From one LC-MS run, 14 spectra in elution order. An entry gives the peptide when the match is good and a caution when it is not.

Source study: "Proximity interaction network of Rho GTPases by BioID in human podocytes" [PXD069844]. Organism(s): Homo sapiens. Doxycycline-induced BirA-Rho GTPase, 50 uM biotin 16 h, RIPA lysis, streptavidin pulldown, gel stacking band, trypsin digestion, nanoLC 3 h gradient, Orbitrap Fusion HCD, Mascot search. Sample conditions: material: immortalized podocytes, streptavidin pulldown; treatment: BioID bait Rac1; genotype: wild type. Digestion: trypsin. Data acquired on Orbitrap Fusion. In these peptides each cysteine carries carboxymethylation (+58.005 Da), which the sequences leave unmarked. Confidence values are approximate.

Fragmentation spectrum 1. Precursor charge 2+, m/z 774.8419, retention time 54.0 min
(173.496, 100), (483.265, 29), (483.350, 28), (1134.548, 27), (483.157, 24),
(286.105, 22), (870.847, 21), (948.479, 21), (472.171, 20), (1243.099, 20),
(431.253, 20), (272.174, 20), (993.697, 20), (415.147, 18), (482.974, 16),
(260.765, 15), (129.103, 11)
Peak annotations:
mz,ion
948.479,y8
1134.548,y10 +GE
286.105,b3 +(+27.99)-ADA
415.147,b4 +E
472.171,b5 +G
129.103,y1-H2O
Putative IDs:
#1 (+27.99)-ADAEGESDLENSRK [tentative, 40%]

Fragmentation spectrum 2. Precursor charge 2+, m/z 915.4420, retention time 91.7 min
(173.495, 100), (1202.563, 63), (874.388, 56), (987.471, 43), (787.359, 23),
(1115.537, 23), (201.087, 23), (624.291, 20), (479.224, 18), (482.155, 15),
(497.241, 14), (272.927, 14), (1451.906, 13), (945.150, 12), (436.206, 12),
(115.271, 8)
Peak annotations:
mz,ion
436.206,y4
624.291,y6 +ST
787.359,y7 +Y
874.388,y8 +S
987.471,y9 +L
1115.537,y10 +Q
1202.563,y11 +S
201.087,b2 +EA
497.241,b5-H2O
Putative IDs:
#1 EALNSLSQLSYSTSS(+27.99)SK [doubtful, 30%]
#2 EALNSLSQLSYSTSSS(+27.99)K [doubtful, 30%]
#3 EALNSLSQLSYSTS(+27.99)SSK [doubtful, 30%]

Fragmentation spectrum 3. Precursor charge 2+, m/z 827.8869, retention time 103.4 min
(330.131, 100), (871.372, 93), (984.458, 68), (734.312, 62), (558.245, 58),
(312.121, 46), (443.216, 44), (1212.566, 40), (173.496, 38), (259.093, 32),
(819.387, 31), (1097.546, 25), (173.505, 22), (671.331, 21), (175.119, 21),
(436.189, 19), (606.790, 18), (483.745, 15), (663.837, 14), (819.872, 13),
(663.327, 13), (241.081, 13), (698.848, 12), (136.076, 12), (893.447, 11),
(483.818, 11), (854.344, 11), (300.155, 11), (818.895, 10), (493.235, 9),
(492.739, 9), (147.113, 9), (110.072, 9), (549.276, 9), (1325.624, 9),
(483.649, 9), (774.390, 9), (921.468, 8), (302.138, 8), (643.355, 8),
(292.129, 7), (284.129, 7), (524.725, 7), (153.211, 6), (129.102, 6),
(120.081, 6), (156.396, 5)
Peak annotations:
mz,ion
175.119,y1 +R
734.312,y6
871.372,y7 +H
436.189,y7++
984.458,y8 +L
492.739,y8++
1097.546,y9 +I
549.276,y9++
1212.566,y10 +D
606.790,y10++
663.327,y11++ +L
698.848,y12++ +A
259.093,b2 +(+27.99)-ET
330.131,b3 +A
443.216,b4 +L
558.245,b5 +D
671.331,b6 +I
921.468,b8 +LH
854.344,y7-NH3
241.081,b2-H2O
312.121,b3-H2O
302.138,a3
818.895,prec-H2O++
819.387,prec-NH3++
300.155,ALD internal
110.072,imm H
Putative IDs:
#1 (+27.99)-ETALDILHNENSDR [fairly confident, 90%]

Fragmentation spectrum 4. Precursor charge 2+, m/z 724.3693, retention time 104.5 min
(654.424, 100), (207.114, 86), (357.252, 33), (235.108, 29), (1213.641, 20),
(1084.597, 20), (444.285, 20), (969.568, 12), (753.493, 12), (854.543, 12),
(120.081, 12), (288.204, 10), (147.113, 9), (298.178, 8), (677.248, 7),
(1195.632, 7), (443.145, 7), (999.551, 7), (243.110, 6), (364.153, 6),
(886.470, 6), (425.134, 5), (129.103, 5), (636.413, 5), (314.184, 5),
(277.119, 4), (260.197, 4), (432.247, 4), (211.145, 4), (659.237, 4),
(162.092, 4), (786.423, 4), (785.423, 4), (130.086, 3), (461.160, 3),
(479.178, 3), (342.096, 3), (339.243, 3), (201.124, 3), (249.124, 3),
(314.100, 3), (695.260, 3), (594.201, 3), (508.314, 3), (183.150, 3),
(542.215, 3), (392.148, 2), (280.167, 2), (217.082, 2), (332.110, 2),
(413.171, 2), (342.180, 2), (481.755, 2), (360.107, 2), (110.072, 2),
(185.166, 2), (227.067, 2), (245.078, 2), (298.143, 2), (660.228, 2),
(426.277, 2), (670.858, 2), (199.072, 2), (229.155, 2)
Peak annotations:
mz,ion
147.113,y1 +K
260.197,y2 +L
357.252,y3 +P
444.285,y4 +S
654.424,y6 +PL
753.493,y7 +V
854.543,y8 +T
969.568,y9 +D
1084.597,y10 +D
1213.641,y11 +E
235.108,b2 +SF
364.153,b3 +E
479.178,b4 +D
695.260,b6 +DT
129.103,y1-H2O
130.086,y1-NH3
339.243,y3-H2O
426.277,y4-H2O
636.413,y6-H2O
1195.632,y11-H2O
677.248,b6-H2O
207.114,a2
183.150,PL-CO internal
199.072,DT-H2O internal
201.124,TV internal
211.145,PL internal
217.082,DT internal
227.067,ED-H2O internal
245.078,ED internal
249.124,FE-CO internal
277.119,FE internal
280.167,TVP-H2O internal
298.178,TVP internal
314.100,DDT-H2O internal
332.110,DDT internal
342.096,EDD-H2O internal
360.107,EDD internal
392.148,FED internal
508.314,PLSPL internal
120.081,imm F
Putative IDs:
#1 SFEDDTVPLSPLK [confident, 99%]

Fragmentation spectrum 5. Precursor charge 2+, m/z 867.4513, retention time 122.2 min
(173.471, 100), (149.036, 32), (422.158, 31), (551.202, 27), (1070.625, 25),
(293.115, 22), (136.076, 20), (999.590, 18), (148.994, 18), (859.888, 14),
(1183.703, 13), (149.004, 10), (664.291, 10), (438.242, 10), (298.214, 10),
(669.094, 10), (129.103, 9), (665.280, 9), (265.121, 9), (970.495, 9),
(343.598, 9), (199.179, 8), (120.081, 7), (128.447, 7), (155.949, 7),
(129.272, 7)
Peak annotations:
mz,ion
999.590,y9
1070.625,y10 +A
1183.703,y11 +I
293.115,b2 +(+27.99)-TY
422.158,b3 +E
551.202,b4 +E
664.291,b5 +I
129.103,y1-H2O
265.121,a2
136.076,imm Y
Putative IDs:
#1 (+27.99)-TYEEIASLVAEQPKK [doubtful, 35%]

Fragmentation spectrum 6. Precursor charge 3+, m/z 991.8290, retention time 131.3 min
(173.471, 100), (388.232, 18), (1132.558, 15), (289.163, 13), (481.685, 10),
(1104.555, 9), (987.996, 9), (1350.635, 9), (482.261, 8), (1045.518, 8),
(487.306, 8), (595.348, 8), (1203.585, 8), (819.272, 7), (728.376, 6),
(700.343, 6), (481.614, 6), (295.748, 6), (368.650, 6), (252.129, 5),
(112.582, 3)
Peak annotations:
mz,ion
289.163,y2 +NR
388.232,y3 +V
487.306,y4 +V
1045.518,y9
1132.558,y10 +S
1203.585,y11 +A
1350.635,y12 +M(+15.99)
987.996,y18++
482.261,b5
595.348,b6 +I
Putative IDs:
#1 IDGPVISESTPIAETIM(+15.99)ASS(+27.99)NESLVVNR [doubtful, 15%]
#2 IDGPVISESTPIAETIM(+15.99)ASSNES(+27.99)LVVNR [doubtful, 15%]

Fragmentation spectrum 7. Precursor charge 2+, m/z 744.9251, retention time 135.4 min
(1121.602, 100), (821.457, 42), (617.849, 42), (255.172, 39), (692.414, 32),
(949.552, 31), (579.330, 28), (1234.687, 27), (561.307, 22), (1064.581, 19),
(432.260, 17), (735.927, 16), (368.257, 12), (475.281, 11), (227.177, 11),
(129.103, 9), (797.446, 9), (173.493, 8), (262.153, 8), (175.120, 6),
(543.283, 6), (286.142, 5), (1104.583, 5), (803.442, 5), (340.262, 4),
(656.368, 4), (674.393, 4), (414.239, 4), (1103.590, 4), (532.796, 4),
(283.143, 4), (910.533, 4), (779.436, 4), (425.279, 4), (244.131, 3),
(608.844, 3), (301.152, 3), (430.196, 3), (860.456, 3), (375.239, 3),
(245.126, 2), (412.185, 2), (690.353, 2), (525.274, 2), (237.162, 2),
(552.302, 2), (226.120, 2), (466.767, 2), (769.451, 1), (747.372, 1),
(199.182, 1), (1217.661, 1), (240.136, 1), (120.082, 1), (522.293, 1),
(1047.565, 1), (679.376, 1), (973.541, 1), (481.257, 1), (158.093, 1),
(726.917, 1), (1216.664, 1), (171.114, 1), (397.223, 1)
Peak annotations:
mz,ion
175.120,y1 +R
262.153,y2 +S
375.239,y3 +I
432.260,y4 +G
579.330,y5 +F
692.414,y6 +I
821.457,y7 +E
949.552,y8 +K
475.281,y8++
1064.581,y9 +D
532.796,y9++
1121.602,y10 +G
561.307,y10++
1234.687,y11 +I
617.849,y11++
674.393,y12++ +I
255.172,b2 +(+27.99)-LI
368.257,b3 +I
425.279,b4 +G
797.446,b7 +DKE
910.533,b8 +I
158.093,y1-NH3
245.126,y2-NH3
803.442,y7-H2O
466.767,y8-NH3++
1047.565,y9-NH3
1103.590,y10-H2O
1104.583,y10-NH3
552.302,y10-H2O++
1217.661,y11-NH3
608.844,y11-H2O++
237.162,b2-H2O
522.293,b5-H2O
779.436,b7-H2O
227.177,a2
340.262,a3
769.451,a7
735.927,prec-H2O++
171.114,IG internal
244.131,DK internal
286.142,IGD internal
301.152,GDK internal
414.239,IGDK internal
430.196,GDKE internal
120.082,imm F
Putative IDs:
#1 (+27.99)-LIIGDKEIFGISR [fairly confident, 85%]

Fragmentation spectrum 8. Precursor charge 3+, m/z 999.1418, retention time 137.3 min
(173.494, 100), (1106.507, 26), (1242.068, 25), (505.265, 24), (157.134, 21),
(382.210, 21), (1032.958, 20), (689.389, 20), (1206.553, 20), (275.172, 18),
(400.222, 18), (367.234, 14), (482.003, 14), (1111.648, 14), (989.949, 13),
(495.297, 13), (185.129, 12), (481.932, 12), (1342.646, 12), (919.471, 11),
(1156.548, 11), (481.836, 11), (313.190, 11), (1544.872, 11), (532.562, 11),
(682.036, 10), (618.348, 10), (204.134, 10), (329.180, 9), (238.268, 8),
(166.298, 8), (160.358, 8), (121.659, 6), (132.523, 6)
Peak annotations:
mz,ion
204.134,y2 +GK
275.172,y3 +A
505.265,y5 +TE
618.348,y6 +I
689.389,y7 +A
1032.958,y20++
1106.507,y21++ +F
1206.553,y23++ +TV
1242.068,y24++ +A
185.129,b2 +AL
313.190,b3 +Q
400.222,b4 +S
382.210,b4-H2O
495.297,b5-H2O
157.134,a2
Putative IDs:
#1 ALQSLATVFSSSGYQGETDLNDAITEAGK and a sodium ion in place of a proton (+21.982 Da), position not fixed by the fragments [tentative, 40%]

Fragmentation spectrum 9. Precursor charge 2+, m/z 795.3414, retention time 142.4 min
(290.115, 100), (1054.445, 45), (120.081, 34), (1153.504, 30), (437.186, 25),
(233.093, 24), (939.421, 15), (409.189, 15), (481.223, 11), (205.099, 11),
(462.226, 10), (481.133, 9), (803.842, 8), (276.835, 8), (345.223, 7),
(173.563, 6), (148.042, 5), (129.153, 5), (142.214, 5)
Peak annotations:
mz,ion
462.226,y4
939.421,y8
1054.445,y9 +D
1153.504,y10 +V
233.093,b2 +(+27.99)-GF
290.115,b3 +G
437.186,b4 +F
205.099,a2
409.189,a4
120.081,imm F
Putative IDs:
#1 (+27.99)-GFGFVDFNSEEDAK [tentative, 40%]

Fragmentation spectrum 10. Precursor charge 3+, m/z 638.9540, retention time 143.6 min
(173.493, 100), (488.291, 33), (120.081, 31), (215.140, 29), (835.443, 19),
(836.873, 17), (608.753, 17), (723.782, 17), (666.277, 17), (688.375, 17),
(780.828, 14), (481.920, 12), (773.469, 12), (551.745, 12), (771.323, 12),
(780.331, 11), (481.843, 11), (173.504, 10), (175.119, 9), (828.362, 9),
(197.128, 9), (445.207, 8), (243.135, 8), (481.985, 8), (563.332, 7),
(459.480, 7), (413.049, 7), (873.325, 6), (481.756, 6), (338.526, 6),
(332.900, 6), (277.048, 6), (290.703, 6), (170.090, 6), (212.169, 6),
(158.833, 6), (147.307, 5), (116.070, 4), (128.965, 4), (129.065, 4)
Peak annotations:
mz,ion
175.119,y1 +R
563.332,y4 +QIF
773.469,y6 +PL
608.753,y9++ +D(+37.95)EC
666.277,y10++ +D
723.782,y11++ +D
780.331,y12++ +L
836.873,y13++ +I
243.135,b2 +EI
771.323,y12-H2O++
828.362,y13-NH3++
215.140,a2
120.081,imm F
780.828,y12++ 13C
Putative IDs:
#1 EIILDDDECPLQIFR with a calcium ion in place of two protons (+37.947 Da); the site is not settled [fairly confident, 90%]

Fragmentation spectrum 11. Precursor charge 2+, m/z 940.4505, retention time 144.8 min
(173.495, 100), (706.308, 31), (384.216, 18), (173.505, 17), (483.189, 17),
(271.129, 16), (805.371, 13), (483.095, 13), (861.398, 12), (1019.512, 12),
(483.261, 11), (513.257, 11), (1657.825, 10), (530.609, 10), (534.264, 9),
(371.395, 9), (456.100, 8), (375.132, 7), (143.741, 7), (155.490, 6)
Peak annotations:
mz,ion
706.308,y7
805.371,y8 +V
1019.512,y10 +TL
271.129,b2 +(+27.99)-EL
384.216,b3 +L
513.257,b4 +E
861.398,b7 +SNF
Putative IDs:
#1 (+27.99)-ELLESNFTLVGDDGTNK [tentative, 40%]

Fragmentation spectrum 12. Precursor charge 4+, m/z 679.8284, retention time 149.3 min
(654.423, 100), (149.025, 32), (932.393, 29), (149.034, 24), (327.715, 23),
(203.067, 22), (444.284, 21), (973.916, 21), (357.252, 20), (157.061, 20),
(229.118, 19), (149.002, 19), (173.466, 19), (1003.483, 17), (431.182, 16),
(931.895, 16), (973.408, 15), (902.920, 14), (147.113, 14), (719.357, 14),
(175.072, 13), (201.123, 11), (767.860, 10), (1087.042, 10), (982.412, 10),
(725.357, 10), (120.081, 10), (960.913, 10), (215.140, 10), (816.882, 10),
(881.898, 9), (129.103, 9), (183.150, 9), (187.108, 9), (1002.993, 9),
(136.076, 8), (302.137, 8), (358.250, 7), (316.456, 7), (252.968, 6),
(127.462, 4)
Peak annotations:
mz,ion
147.113,y1 +K
357.252,y3 +PL
444.284,y4 +S
654.423,y6 +PL
327.715,y6++
816.882,y14++
902.920,y16++ +TA
1002.993,y18++ +TV
1087.042,y20++ +PA
203.067,b2 +SD
302.137,b3 +V
431.182,b4 +E
129.103,y1-H2O
175.072,a2
201.123,TV internal
229.118,VE internal
120.081,imm F
Putative IDs:
#1 SDVEIPATVTAFSFEDDTVPLSPLK plus a calcium ion in place of two protons (+37.947 Da), site not determined [tentative, 40%]

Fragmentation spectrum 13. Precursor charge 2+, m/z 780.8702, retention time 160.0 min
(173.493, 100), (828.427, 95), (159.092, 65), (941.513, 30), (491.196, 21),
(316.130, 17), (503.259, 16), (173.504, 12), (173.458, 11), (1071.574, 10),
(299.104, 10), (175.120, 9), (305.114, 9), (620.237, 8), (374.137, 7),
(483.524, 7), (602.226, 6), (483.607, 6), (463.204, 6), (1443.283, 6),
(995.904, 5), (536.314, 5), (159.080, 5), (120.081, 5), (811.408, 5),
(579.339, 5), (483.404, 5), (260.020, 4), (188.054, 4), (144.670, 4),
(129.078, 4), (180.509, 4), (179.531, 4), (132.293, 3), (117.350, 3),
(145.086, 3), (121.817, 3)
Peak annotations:
mz,ion
175.120,y1 +R
503.259,y4 +EAQ
828.427,y7 +PLD
941.513,y8 +L
305.114,b2 +(+27.99)-FE
491.196,b3 +W
620.237,b4 +E
811.408,y7-NH3
602.226,b4-H2O
463.204,a3
316.130,EW internal
120.081,imm F
159.092,imm W
Putative IDs:
#1 (+27.99)-FEWELPLDEAQR [fairly confident, 85%]

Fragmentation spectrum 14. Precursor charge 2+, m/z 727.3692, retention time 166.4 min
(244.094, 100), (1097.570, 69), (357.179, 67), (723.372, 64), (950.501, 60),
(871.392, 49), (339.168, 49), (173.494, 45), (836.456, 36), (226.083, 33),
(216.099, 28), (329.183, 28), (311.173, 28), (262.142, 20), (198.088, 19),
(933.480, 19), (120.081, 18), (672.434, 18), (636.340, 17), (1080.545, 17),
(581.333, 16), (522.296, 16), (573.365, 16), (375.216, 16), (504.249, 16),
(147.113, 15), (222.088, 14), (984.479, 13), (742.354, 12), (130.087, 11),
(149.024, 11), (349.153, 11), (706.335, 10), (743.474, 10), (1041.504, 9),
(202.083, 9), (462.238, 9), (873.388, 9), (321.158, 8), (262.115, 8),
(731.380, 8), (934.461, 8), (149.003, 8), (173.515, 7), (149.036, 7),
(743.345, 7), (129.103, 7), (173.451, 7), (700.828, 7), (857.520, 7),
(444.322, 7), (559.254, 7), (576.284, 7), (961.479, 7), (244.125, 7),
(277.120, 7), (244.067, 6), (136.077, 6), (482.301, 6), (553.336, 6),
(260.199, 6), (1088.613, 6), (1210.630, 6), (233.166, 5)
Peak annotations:
mz,ion
147.113,y1 +K
262.142,y2 +D
522.296,y4 +FL
636.340,y5 +N
723.372,y6 +S
836.456,y7 +L
950.501,y8 +N
1097.570,y9 +F
244.094,b2 +(+27.99)-NT
357.179,b3 +L
504.249,b4 +F
731.380,b6 +NL
129.103,y1-H2O
130.087,y1-NH3
933.480,y8-NH3
1080.545,y9-NH3
226.083,b2-H2O
339.168,b3-H2O
216.099,a2
329.183,a3
202.083,SN internal
349.153,SNF internal
462.238,FNLS internal
120.081,imm F
Putative IDs:
#1 (+27.99)-NTLFNLSNFLDK [fairly confident, 90%]